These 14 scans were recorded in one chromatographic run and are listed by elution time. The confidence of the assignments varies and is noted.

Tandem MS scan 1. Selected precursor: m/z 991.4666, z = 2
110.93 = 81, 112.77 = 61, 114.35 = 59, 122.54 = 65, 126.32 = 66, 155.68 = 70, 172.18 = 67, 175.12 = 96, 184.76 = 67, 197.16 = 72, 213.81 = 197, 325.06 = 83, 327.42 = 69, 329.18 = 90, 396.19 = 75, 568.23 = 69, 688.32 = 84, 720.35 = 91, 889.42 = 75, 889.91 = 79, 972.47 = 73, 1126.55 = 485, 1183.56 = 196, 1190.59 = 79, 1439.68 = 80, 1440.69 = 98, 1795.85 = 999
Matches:
  GEP[Oxidation]GSVGAQGPP[Oxidation]GPSGEEGKR	35%
Observed mass: 1980.919 Da
Peak identities: 175.12 y_1, 1126.55 y_11, 1183.56 y_12, 1439.68 y_15, 720.35 y_15^2, 1795.85 y_19, 889.42 y_19-18^2, 889.91 y_19-17^2, 396.19 int(QGPP[Oxidation]), 1440.69 y_15 isotope

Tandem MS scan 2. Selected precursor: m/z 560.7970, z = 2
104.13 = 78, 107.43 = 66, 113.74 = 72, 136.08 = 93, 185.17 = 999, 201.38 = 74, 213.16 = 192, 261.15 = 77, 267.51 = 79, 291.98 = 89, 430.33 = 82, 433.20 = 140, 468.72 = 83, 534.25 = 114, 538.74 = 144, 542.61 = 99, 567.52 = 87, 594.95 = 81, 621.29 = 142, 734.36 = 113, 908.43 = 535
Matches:
  VISSLSTGN[Deamidated]NK	80%
  VISSLSTGNN[Deamidated]K	20%
Protein's organism: Mus musculus; Observed mass: 1119.579 Da
Peak identities (top candidate): 261.15 y_2, 433.20 y_4, 534.25 y_5, 621.29 y_6, 734.36 y_7, 908.43 y_9, 213.16 b_2, 185.17 a_2

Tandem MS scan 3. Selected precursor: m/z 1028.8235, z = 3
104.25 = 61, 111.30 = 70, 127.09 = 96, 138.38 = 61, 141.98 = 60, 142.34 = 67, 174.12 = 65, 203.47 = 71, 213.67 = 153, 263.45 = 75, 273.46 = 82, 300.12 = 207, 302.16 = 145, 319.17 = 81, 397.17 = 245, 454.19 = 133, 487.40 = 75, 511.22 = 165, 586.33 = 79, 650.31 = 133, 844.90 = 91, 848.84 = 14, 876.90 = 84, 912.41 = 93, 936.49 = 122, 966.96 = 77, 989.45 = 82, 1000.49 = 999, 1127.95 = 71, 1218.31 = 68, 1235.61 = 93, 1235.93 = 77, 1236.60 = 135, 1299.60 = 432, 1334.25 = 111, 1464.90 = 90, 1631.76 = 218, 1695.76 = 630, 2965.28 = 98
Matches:
  GPQGLQGQQGGVGPAGPP[Oxidation]GEP[Oxidation]GEP[Oxidation]GPM[Oxidation]GPIGSR	20%
  GPQGLQGQQGGVGPAGPP[Oxidation]GEP[Oxidation]GEP[Oxidation]GP[Oxidation]MGPIGSR	15%
Observed mass: 3083.449 Da
Peak identities (top candidate): 319.17 y_3, 586.33 y_6, 1000.49 y_10, 1299.60 y_13, 650.31 y_13^2, 1695.76 y_17, 876.90 y_18^2, 912.41 y_19^2, 989.45 y_21^2, 936.49 y_10-64, 1631.76 y_17-64, 844.90 y_18-64^2, 127.09 a_2, 300.12 int(P[Oxidation]GE), 397.17 int(PP[Oxidation]GE)

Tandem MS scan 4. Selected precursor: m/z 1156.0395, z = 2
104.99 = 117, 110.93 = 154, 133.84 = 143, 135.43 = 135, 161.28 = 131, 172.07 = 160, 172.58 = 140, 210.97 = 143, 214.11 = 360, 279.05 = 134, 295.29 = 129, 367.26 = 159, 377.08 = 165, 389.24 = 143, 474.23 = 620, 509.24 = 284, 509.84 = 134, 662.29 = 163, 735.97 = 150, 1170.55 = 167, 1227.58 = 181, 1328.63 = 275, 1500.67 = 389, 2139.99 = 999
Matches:
  GNP[Oxidation]GPTGTIGDTGPP[Oxidation]GLQGMP[Oxidation]GER	35%
Observed mass: 2310.064 Da
Peak identities: 474.23 y_4, 662.29 y_6, 1170.55 y_11, 1227.58 y_12, 1328.63 y_13, 1500.67 y_15, 2139.99 y_22, 172.07 b_2

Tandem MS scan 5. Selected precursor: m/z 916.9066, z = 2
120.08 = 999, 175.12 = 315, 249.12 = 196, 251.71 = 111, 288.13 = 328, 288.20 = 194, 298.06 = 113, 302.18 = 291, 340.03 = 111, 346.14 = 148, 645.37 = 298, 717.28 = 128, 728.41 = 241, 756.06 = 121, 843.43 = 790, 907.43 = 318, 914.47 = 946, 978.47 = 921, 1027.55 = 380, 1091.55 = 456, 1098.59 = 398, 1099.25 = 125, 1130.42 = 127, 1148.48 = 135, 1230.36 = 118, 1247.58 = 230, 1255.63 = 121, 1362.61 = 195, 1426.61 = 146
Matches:
  GTFTDC[Methylthio]ALAN[Deamidated]M[Oxidation]TQQIR	85%
Error: +4.6 ppm; Protein's organism: Mus musculus; Observed mass: 1831.799 Da
Peak identities: 175.12 y_1, 288.20 y_2, 645.37 y_5, 907.43 y_7, 978.47 y_8, 1091.55 y_9, 1426.61 y_12, 728.41 y_6-64, 843.43 y_7-64, 914.47 y_8-64, 1027.55 y_9-64, 1098.59 y_10-64, 1247.58 y_11-64, 1362.61 y_12-64, 288.13 b_3-18, 249.12 int(TF), 120.08 F immonium

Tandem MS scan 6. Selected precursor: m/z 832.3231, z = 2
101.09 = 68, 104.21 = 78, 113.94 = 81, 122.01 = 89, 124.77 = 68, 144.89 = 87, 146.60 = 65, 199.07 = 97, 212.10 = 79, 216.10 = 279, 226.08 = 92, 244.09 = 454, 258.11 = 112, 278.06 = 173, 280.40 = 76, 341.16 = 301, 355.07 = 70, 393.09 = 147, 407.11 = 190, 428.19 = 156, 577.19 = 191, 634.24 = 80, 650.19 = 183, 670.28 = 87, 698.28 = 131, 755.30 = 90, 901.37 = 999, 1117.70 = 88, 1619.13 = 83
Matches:
  NEC[Methylthio]QEIPNIC[Methylthio]SHGQ	99%
Error: +3.5 ppm; Protein's organism: Mus musculus; Observed mass: 1662.632 Da
Peak identities: 341.16 y_3, 428.19 y_4, 577.19 y_5, 901.37 y_8, 244.09 b_2, 393.09 b_3, 650.19 b_5, 226.08 b_2-18, 216.10 a_2, 212.10 int(PN), 258.11 int(QE), 278.06 int(C[Methylthio]Q), 407.11 int(EC[Methylthio]Q), 698.28 int(PNIC[Methylthio]SH)

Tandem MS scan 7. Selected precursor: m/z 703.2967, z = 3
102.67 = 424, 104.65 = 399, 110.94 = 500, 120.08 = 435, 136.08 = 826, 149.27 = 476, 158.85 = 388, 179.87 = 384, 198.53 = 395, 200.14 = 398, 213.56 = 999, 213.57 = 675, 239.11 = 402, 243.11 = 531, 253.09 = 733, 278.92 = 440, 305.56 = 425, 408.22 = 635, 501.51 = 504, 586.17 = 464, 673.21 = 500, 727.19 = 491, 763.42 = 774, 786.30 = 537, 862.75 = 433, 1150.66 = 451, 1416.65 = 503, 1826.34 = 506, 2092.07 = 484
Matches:
  N[Deamidated]HTC[Methylthio]TSLQTC[Methylthio]YNLQGGFK	60%
Observed mass: 2106.868 Da
Peak identities: 408.22 y_4, 763.42 y_7, 253.09 b_2, 586.17 b_5-18, 673.21 b_6-18, 786.30 b_7-18, 243.11 int(QGG), 120.08 F immonium, 136.08 Y immonium

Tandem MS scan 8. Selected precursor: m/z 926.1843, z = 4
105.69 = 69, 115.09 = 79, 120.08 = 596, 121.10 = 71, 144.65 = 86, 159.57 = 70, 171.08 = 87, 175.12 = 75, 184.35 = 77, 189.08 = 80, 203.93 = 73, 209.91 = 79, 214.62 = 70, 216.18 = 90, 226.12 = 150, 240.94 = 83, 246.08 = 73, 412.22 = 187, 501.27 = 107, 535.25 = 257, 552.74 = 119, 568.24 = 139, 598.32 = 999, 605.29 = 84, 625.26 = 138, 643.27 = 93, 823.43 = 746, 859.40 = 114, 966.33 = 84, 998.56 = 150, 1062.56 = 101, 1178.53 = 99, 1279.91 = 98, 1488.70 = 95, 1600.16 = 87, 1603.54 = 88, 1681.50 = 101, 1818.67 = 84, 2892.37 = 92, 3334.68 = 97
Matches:
  TGDSGPAGPP[Oxidation]GP[Oxidation]P[Oxidation]GPP[Oxidation]GPPGPPSGGYDFSFLPQPPQEK	10%
  TGDSGPAGPP[Oxidation]GP[Oxidation]P[Oxidation]GPPGPP[Oxidation]GPPSGGYDFSFLPQPPQEK	10%
  TGDSGPAGP[Oxidation]P[Oxidation]GPP[Oxidation]GPP[Oxidation]GPPGPPSGGYDFSFLPQPPQEK	10%
  TGDSGPAGP[Oxidation]P[Oxidation]GPP[Oxidation]GPPGPP[Oxidation]GPPSGGYDFSFLPQPPQEK	10%
Observed mass: 3700.708 Da
Peak identities (top candidate): 501.27 y_4, 598.32 y_5, 823.43 y_7, 412.22 y_7^2, 643.27 b_8, 568.24 b_7-18, 625.26 b_8-18, 171.08 int(P[Oxidation]G), 226.12 int(PQ), 535.25 int(P[Oxidation]GPP[Oxidation]GP), 120.08 F immonium

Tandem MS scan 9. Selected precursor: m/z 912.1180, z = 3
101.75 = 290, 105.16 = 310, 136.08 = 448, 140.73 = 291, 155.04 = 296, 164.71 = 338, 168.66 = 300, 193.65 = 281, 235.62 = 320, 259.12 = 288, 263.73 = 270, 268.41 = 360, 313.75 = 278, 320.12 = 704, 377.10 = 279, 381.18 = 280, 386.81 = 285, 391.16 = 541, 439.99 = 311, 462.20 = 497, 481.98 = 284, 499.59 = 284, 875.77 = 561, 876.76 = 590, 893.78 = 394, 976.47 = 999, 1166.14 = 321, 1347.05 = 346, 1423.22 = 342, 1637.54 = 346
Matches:
  [Formyl]-YQAAQQLQTLEQQSISLQQDTER	40%
Observed mass: 2733.332 Da
Peak identities: 976.47 y_8, 320.12 b_2, 391.16 b_3, 462.20 b_4, 136.08 Y immonium

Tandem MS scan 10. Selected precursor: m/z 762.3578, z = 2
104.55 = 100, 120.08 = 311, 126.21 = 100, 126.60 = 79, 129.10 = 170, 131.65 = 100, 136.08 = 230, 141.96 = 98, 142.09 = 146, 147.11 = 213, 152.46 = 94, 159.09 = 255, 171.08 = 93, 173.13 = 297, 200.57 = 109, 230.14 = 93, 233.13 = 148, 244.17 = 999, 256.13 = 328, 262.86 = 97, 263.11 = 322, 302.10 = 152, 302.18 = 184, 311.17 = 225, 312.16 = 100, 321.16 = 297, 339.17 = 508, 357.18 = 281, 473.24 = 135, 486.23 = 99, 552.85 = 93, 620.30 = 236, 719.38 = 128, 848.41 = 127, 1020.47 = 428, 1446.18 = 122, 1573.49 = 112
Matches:
  [Formyl]-LNTFGDEVFNDPK	90%
Error: +4.6 ppm; Protein's organism: Mus musculus; Observed mass: 1522.701 Da
Peak identities: 147.11 y_1, 244.17 y_2, 473.24 y_4, 620.30 y_5, 719.38 y_6, 848.41 y_7, 1020.47 y_9, 142.09 b_1, 256.13 b_2, 357.18 b_3, 129.10 y_1-18, 339.17 b_3-18, 486.23 b_4-18, 302.10 int(GDE), 120.08 F immonium

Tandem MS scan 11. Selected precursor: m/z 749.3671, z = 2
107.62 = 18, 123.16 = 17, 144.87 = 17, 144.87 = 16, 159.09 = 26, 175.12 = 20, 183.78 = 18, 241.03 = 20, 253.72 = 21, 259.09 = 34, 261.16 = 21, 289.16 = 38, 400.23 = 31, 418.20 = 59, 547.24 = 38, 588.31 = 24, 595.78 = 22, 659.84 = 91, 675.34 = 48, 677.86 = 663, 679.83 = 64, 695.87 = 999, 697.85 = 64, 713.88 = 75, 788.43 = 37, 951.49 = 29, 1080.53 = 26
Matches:
  [Formyl]-FLEEYLSSTPQR	40%
Observed mass: 1496.720 Da
Peak identities: 175.12 y_1, 400.23 y_3, 588.31 y_5, 675.34 y_6, 788.43 y_7, 951.49 y_8, 1080.53 y_9, 289.16 b_2, 418.20 b_3, 547.24 b_4, 261.16 a_2

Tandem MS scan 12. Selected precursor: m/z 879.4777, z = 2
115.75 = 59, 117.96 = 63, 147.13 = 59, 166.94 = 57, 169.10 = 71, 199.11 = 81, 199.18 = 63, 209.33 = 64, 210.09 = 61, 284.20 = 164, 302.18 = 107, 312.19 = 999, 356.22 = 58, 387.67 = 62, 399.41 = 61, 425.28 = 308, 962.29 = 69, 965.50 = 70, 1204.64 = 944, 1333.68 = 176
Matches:
  [Formyl]-GLLIEPAANSYLLAER	40%
Observed mass: 1756.941 Da
Peak identities: 965.50 y_8, 1204.64 y_11, 1333.68 y_12, 199.11 b_2, 312.19 b_3, 425.28 b_4, 284.20 a_3, 169.10 int(PA)

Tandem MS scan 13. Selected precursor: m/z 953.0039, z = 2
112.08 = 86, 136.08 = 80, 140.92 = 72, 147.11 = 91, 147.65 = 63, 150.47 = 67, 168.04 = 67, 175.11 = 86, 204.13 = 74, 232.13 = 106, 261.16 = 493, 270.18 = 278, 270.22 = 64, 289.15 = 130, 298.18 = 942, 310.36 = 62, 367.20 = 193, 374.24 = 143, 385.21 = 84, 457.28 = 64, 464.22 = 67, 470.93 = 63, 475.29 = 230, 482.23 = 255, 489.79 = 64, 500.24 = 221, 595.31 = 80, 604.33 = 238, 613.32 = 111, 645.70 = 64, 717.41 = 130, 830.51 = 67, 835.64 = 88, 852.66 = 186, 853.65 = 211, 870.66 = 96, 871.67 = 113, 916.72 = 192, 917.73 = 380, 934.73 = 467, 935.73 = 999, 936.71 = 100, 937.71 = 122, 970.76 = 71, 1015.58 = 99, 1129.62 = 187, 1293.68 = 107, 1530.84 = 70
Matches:
  [Formyl]-VGLSDLYNGQILETIGGK	85%
Error: +2.2 ppm; Protein's organism: Mus musculus; Observed mass: 1903.993 Da
Peak identities: 147.11 y_1, 204.13 y_2, 261.16 y_3, 374.24 y_4, 475.29 y_5, 604.33 y_6, 717.41 y_7, 1015.58 y_10, 1129.62 y_11, 298.18 b_3, 385.21 b_4, 500.24 b_5, 613.32 b_6, 457.28 y_5-18, 367.20 b_4-18, 482.23 b_5-18, 595.31 b_6-18, 270.18 a_3, 136.08 Y immonium

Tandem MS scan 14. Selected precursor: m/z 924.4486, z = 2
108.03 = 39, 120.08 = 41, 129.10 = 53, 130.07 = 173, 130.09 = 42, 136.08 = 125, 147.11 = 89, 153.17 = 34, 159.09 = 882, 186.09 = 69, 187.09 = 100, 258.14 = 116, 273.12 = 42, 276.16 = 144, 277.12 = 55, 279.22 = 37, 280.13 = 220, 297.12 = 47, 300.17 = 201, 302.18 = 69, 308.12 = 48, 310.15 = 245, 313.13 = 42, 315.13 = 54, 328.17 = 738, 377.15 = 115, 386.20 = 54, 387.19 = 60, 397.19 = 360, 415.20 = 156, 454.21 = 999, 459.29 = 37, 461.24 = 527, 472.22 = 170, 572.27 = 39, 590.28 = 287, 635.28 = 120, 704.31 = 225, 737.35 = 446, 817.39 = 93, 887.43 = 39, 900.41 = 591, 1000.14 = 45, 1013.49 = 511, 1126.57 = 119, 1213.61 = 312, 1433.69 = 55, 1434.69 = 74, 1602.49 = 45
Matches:
  [Formyl]-LWSGYSLLYFEGQEK	90%
Error: +2.6 ppm; Protein's organism: Mus musculus; Observed mass: 1846.883 Da
Peak identities: 147.11 y_1, 276.16 y_2, 461.24 y_4, 590.28 y_5, 737.35 y_6, 900.41 y_7, 1013.49 y_8, 1126.57 y_9, 1213.61 y_10, 1433.69 y_12, 328.17 b_2, 415.20 b_3, 472.22 b_4, 635.28 b_5, 129.10 y_1-18, 130.09 y_1-17, 258.14 y_2-18, 386.20 y_3-18, 387.19 y_3-17, 572.27 y_5-18, 310.15 b_2-18, 397.19 b_3-18, 454.21 b_4-18, 704.31 b_6-18, 817.39 b_7-18, 300.17 a_2, 186.09 int(GQ), 277.12 int(FE), 297.12 int(EGQ-18), 308.12 int(SGY), 315.13 int(EGQ), 120.08 F immonium, 136.08 Y immonium, 159.09 W immonium, 1434.69 y_12 isotope

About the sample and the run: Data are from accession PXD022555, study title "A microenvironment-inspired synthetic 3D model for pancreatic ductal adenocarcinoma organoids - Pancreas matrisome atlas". The biological material was derived from Mus musculus. The protein sample was treated with trypsin for digestion. The mass spectrometer used for acquisition was Q Exactive HF-X.